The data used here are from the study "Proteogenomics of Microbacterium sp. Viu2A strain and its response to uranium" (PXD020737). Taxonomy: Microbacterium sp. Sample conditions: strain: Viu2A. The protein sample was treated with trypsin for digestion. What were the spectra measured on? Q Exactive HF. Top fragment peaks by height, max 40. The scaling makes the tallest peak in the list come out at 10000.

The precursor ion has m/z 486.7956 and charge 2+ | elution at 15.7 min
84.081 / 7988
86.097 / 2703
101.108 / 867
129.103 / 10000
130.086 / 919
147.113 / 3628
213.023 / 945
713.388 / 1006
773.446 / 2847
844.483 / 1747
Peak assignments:
147.113	y1
773.446	y8
844.483	y9
713.388	b8
129.103	y1-18
130.086	y1-17
101.108	a1
84.081	immonium K-17
86.097	immonium L/I
Candidates, best first:
1. KAANGGLTIK (confidence 90%)
Calculated mass: 971.5764 Da; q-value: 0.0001; Measured neutral mass: 971.577 Da